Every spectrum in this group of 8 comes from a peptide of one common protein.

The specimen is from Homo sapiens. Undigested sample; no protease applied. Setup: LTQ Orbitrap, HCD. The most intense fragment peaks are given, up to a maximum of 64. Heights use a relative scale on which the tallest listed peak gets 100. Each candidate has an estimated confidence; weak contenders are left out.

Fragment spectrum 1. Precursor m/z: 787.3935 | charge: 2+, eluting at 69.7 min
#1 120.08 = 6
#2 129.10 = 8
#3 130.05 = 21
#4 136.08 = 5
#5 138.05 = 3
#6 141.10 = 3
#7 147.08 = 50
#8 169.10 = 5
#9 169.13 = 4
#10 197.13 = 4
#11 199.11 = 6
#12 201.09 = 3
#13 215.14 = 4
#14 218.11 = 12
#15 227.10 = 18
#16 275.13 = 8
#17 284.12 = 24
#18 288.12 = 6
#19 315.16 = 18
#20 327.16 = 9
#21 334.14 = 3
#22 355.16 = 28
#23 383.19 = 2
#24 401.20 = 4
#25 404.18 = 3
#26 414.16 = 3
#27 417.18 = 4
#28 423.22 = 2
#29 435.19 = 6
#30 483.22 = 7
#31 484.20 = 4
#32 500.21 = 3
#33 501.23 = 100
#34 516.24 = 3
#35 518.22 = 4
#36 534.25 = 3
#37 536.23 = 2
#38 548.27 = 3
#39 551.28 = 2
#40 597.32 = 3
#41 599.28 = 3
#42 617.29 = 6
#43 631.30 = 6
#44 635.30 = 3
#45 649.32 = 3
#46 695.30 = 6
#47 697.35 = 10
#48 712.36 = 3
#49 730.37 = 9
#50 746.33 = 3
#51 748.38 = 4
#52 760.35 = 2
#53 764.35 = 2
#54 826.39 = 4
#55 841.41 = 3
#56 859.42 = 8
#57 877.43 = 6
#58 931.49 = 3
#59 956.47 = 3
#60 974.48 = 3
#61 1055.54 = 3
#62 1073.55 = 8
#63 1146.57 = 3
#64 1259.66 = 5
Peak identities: 120.08 Imm-F, 130.05 y1-NH3, 147.08 y1, 197.13 b2-H2O, 199.11 EP-CO internal, 201.09 y2-NH3, 215.14 b2, 218.11 y2, 227.10 EP internal, 275.13 y3, 284.12 PEG internal, 288.12 TGE internal, 334.14 GEF internal, 355.16 PEGA internal, 383.19 b4-H2O, 401.20 b4, 404.18 y4, 423.22 EPVP internal, 435.19 TGEF internal, 483.22 y5-H2O, 484.20 y5-NH3, 501.23 y5, 548.27 b5, 551.28 PVPEGA internal, 631.30 b6-H2O, 649.32 b6, 697.35 y7, 730.37 b7-H2O, 748.38 b7, 826.39 y8, 859.42 b8-H2O, 877.43 b8, 956.47 b9-H2O, 974.48 b9, 1055.54 b10-H2O, 1073.55 b10
Sequences that fit:
1. LTGEFTVEPVPEGAQ | 99%
Another precursor seems to contribute: KADNFLLENTLPAQ [z=2] - 315.16 b3, 931.49 b8, 1146.57 b10, 1259.66 b11

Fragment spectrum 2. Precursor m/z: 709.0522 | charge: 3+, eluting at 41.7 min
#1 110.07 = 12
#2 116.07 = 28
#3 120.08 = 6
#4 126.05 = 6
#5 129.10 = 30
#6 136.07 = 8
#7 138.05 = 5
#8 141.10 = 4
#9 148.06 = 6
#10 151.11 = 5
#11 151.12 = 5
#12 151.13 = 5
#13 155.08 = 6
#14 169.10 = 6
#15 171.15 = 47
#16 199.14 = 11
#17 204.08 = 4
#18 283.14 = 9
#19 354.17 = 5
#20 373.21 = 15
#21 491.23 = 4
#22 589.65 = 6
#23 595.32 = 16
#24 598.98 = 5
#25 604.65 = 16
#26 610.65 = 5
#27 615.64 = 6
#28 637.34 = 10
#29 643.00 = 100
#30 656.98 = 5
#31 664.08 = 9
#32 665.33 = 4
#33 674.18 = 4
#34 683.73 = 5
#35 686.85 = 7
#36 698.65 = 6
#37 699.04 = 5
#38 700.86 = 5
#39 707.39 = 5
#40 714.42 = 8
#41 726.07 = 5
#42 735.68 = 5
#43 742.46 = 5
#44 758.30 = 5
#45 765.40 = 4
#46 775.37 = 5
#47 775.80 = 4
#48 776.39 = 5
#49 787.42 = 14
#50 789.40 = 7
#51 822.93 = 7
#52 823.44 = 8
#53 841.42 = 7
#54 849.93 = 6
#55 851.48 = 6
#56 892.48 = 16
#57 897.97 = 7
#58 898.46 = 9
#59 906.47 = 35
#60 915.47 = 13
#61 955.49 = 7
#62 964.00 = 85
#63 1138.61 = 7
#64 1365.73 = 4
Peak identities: 110.07 Imm-H, 116.07 y1, 155.08 PG internal, 171.15 a2, 199.14 b2, 283.14 PGQ internal, 354.17 PGQA internal, 373.21 y4, 491.23 PGQAH internal, 610.65 y17+++, 643.00 y18+++, 714.42 y7, 787.42 y14++, 822.93 y15++, 823.44 y15++ isotope, 851.48 y8, 906.47 y17-H2O++, 915.47 y17++, 955.49 y18-NH3++, 964.00 y18++, 1138.61 y10, 1365.73 y12
Sequences that fit:
1. VVPGQAHAQVTWHKRGGSLP | 99%

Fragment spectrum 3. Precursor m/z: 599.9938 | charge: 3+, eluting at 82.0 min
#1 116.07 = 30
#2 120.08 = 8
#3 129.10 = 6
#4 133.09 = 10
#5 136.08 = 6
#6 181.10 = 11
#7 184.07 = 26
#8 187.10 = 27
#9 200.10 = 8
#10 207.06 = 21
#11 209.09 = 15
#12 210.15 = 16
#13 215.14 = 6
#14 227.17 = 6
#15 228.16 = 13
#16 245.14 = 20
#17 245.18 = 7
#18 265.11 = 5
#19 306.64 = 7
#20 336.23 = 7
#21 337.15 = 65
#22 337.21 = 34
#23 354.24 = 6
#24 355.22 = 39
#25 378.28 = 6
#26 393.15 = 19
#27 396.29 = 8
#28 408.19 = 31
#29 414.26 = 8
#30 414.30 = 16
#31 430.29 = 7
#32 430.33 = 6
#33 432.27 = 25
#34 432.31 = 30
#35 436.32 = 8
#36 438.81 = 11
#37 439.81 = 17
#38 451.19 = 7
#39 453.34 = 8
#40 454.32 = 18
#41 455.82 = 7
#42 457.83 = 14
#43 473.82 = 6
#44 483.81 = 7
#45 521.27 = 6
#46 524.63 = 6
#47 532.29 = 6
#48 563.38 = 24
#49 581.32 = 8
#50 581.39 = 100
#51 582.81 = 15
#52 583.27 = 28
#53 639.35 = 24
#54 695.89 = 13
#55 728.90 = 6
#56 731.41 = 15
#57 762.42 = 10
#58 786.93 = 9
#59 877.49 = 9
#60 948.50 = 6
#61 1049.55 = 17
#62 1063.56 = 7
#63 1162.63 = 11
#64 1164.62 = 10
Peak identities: 116.07 y1, 136.08 Imm-Y, 181.10 a2, 209.09 b2, 337.15 b3, 408.19 b4, 451.19 TWY internal, 521.27 b5, 532.29 y9++, 582.81 y10++, 639.35 y11++, 695.89 y12++, 731.41 y13++, 786.93 y14-NH3++, 877.49 y8, 1063.56 y9, 1164.62 y10
Sequences that fit:
1. [-17.0265]-QPQAIITWYKRGGSLP | 99%

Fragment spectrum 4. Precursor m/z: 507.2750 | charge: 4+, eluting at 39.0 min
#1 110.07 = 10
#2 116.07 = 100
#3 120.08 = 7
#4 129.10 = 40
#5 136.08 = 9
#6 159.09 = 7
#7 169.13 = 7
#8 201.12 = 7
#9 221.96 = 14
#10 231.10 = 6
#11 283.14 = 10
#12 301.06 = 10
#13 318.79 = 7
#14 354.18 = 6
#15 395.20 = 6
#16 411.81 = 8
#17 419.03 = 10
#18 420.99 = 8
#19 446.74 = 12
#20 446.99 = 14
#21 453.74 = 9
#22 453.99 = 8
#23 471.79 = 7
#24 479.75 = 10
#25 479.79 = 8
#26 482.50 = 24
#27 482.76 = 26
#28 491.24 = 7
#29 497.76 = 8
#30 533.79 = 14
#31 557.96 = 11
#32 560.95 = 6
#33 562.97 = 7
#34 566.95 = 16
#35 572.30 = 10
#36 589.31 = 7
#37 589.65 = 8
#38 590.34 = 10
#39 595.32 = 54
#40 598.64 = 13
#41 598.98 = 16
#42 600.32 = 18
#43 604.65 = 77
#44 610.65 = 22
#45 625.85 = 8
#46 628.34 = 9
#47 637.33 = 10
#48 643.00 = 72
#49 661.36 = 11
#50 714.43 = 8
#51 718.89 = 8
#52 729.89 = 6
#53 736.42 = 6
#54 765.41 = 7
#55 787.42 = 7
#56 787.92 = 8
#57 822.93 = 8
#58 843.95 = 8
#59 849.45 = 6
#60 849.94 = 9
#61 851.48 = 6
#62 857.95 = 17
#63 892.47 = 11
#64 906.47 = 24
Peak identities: 110.07 Imm-H, 116.07 y1, 159.09 Imm-W, 169.13 a2, 283.14 PGQ internal, 354.18 PGQA internal, 395.20 b8++, 482.50 y18++++, 482.76 y18++++ isotope, 491.24 PGQAH internal, 572.30 b6-H2O, 610.65 y17+++, 643.00 y18+++, 714.43 y7, 718.89 y13++, 787.42 y14++, 787.92 y14++ isotope, 822.93 y15++, 851.48 y8, 906.47 y17-H2O++
Sequences that fit:
1. VPGQAHAQVTWHKRGGSLP | 99%

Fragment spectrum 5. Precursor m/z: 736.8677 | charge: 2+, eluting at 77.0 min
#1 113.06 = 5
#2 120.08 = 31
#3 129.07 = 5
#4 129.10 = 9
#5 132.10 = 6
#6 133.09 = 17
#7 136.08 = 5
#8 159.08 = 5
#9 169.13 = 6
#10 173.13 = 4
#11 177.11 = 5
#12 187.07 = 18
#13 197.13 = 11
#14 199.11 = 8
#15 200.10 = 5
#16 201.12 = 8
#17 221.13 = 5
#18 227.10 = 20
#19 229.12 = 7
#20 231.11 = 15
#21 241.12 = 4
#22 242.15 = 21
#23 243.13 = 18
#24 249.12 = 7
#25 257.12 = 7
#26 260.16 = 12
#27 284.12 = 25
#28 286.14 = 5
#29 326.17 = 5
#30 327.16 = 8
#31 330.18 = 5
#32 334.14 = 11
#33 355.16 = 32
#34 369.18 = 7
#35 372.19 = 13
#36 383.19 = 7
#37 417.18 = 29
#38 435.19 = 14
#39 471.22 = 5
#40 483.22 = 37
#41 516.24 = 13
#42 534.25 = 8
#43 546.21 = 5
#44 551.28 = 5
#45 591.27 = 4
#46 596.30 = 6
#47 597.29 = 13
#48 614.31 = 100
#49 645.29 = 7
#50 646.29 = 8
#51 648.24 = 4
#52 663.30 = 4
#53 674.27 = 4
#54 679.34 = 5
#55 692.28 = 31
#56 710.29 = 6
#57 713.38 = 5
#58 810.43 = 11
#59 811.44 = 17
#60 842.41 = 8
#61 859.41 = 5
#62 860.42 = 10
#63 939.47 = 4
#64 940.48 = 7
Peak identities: 120.08 Imm-F, 129.07 GA internal, 132.10 y1, 159.08 a2, 169.13 PV-CO internal, 173.13 TV-CO internal, 187.07 b2, 197.13 PV internal, 199.11 EP-CO internal, 200.10 AQ internal, 201.12 TV internal, 221.13 FT-CO internal, 227.10 EP internal, 229.12 VE internal, 231.11 FT-H2O internal, 242.15 y2-H2O, 243.13 y2-NH3, 249.12 FT internal, 257.12 GAQ internal, 260.16 y2, 284.12 PEG internal, 326.17 VEP internal, 334.14 b3, 355.16 PEGA internal, 383.19 VPEG internal, 417.18 b4-H2O, 435.19 b4, 483.22 PEGAQ internal, 516.24 b5-H2O, 534.25 b5, 551.28 PVPEGA internal, 596.30 y6-H2O, 597.29 y6-NH3, 614.31 y6, 645.29 b6-H2O, 663.30 b6, 713.38 y7, 810.43 y8, 859.41 b8, 939.47 y9
Sequences that fit:
1. GEFTVEPVPEGAQL | 99%

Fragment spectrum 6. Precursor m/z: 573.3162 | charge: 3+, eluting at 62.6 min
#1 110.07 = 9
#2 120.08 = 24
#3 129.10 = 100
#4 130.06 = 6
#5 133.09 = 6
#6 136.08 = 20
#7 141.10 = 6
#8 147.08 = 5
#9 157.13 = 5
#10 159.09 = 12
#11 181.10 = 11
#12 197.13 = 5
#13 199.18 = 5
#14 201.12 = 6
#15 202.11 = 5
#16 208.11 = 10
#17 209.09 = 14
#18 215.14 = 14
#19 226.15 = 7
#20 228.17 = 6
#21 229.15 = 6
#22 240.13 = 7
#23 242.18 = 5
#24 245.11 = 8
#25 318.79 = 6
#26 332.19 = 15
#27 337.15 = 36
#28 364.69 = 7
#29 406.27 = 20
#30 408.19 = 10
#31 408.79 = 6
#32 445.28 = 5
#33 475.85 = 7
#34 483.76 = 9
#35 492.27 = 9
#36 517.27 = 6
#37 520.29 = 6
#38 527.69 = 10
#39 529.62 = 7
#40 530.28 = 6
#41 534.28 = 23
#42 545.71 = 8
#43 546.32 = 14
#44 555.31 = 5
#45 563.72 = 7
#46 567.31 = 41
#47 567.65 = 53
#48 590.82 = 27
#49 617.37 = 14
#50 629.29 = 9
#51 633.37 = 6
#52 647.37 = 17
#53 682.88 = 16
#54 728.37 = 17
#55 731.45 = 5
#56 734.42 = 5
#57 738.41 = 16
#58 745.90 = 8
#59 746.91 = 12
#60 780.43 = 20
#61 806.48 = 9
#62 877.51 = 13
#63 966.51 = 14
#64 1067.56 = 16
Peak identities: 136.08 Imm-Y, 159.09 Imm-W, 197.13 IT-H2O internal, 201.12 y2-H2O, 208.11 b2-H2O, 209.09 b2-NH3, 215.14 IT internal, 337.15 b3-NH3, 408.19 b4-NH3, 483.76 y8++, 520.29 b5-H2O, 534.28 y9++, 567.31 prec-H2O+++, 567.65 prec-H2O+++ isotope, 590.82 y10++, 617.37 y6, 633.37 b6-H2O, 647.37 y11++, 682.88 y12++, 734.42 b7-H2O, 738.41 y13-NH3++, 746.91 y13++, 780.43 y7, 966.51 y8, 1067.56 y9
Sequences that fit:
1. QPQAIITWYKRGGSL | 99%

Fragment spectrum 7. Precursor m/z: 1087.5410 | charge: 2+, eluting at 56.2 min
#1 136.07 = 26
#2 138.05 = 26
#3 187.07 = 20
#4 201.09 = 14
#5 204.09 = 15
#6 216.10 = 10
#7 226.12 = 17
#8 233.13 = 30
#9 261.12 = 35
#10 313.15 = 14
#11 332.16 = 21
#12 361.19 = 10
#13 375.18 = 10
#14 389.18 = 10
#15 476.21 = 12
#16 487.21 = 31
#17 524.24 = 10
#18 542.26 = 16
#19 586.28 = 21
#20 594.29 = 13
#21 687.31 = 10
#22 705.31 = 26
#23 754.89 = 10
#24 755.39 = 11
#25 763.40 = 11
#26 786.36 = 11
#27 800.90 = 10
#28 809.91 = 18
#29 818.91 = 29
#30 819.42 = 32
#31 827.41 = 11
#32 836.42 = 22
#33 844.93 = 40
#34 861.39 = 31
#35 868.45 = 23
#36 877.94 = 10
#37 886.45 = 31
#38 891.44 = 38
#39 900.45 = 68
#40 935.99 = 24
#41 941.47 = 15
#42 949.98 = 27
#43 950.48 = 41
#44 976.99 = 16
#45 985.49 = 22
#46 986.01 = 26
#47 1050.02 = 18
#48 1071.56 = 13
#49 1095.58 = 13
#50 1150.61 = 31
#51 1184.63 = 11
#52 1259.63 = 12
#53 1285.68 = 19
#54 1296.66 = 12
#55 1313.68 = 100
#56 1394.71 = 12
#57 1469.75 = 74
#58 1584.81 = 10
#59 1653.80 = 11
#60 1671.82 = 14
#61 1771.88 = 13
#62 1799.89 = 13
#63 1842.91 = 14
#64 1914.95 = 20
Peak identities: 136.07 Imm-Y, 187.07 y2-H2O, 201.09 AE internal, 216.10 SQ internal, 226.12 QP internal, 233.13 a2, 261.12 b2, 313.15 PAGS internal, 332.16 b3, 361.19 a4, 375.18 y4, 389.18 b4, 476.21 b5, 487.21 PSSSQ internal, 542.26 PAGSTQ internal, 586.28 PSSSQV internal, 687.31 b7-H2O, 705.31 b7, 827.41 b16-H2O++, 836.42 b16++, 861.39 y9, 891.44 b17-H2O++, 900.45 b17++, 941.47 b18-NH3++, 949.98 b18++, 950.48 b18++ isotope, 976.99 b19-NH3++, 985.49 b19++, 1050.02 b20++, 1071.56 b10, 1184.63 b11, 1259.63 y12, 1285.68 a12, 1296.66 b12-NH3, 1313.68 b12, 1469.75 y14, 1584.81 b15, 1653.80 b16-H2O, 1671.82 b16, 1771.88 a17, 1799.89 b17, 1842.91 y18
Sequences that fit:
1. YPAGSTQPIRIEPSSSQVAEG | 99%

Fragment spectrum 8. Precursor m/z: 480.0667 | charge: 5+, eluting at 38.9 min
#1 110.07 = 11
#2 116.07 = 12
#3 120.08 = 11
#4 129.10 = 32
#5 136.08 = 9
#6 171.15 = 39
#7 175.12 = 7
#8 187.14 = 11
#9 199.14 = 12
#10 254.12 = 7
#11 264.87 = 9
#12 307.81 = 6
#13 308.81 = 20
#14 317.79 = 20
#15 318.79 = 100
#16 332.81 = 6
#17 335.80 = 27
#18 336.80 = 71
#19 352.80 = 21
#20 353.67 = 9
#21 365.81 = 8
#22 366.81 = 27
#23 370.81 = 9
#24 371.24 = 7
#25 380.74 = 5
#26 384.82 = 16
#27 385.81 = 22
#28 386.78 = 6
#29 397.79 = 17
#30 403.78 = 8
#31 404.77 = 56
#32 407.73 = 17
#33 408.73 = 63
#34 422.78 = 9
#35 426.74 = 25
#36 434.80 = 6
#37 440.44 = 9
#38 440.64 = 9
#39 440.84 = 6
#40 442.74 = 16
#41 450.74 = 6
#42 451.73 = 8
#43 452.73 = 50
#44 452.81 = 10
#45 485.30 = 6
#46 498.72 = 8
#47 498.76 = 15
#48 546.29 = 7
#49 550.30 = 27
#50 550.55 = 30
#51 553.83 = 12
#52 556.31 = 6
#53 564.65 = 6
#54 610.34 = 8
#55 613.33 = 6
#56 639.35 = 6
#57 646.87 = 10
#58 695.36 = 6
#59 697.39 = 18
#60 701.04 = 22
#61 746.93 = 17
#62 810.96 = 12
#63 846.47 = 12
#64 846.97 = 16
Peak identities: 110.07 Imm-H, 171.15 a2, 175.12 y1, 199.14 b2, 371.24 y3, 440.44 y20^5, 440.64 y20^5 isotope, 440.84 y20^5 2nd isotope, 452.73 b9++, 485.30 y9++, 550.30 b6-H2O, 553.83 y10++, 564.65 y15+++, 610.34 y16+++, 639.35 y17+++, 646.87 y11++, 697.39 y12++, 701.04 y19+++, 746.93 y13++, 810.96 y14++, 846.47 y15++, 846.97 y15++ isotope
Sequences that fit:
1. VVPGQSHAQVTWHKRGGSLPVR | 99%

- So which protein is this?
  Basement membrane-specific heparan sulfate proteoglycan core protein (HSPG2, P98160).